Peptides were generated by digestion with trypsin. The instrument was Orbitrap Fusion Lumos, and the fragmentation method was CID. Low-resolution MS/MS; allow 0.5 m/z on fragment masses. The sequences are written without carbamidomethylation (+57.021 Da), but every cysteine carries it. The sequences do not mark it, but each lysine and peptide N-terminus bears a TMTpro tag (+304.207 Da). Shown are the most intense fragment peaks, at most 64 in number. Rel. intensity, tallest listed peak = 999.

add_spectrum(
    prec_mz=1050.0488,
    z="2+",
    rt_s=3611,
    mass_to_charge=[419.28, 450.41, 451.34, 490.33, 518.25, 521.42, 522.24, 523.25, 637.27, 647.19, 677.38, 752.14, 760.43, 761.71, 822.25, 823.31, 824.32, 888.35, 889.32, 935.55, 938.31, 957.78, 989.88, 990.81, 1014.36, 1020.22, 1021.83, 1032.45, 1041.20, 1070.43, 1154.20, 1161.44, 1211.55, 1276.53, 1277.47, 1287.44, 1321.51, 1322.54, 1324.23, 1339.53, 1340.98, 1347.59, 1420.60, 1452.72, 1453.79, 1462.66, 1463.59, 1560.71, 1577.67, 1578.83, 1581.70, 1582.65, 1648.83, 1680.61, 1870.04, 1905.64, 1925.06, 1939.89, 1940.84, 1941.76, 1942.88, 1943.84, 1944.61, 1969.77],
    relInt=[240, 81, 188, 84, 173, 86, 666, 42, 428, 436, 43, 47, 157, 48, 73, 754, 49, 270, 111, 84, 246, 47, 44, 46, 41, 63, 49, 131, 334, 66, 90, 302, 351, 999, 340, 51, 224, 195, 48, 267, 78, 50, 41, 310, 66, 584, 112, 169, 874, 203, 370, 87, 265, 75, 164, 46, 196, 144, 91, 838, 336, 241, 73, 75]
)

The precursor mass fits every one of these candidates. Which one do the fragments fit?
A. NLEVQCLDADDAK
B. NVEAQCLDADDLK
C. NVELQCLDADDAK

C fits best.

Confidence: 99%
Assigned peaks: b1 at 419.28, y1 at 451.34, a2 at 490.33, b2 at 518.25, y2 at 522.24, y2+i at 523.25, y3 at 637.27, b3 at 647.19, y4 at 752.14, b4 at 760.43, y5 at 823.31, y5+i at 824.32, b5 at 888.35, b5+i at 889.32, y6 at 938.31, p-H2O²⁺ at 1041.20, b7 at 1161.44, y8 at 1211.55, b8 at 1276.53, b8+i at 1277.47, y9-H2O at 1321.51, y9-H2O+i at 1322.54, y9 at 1339.53, b9 at 1347.59, y10 at 1452.72, y10+i at 1453.79, b10 at 1462.66, b10+i at 1463.59, b11-NH3 at 1560.71, b11 at 1577.67, b11+i at 1578.83, y11 at 1581.70, y11+i at 1582.65, b12 at 1648.83, y12 at 1680.61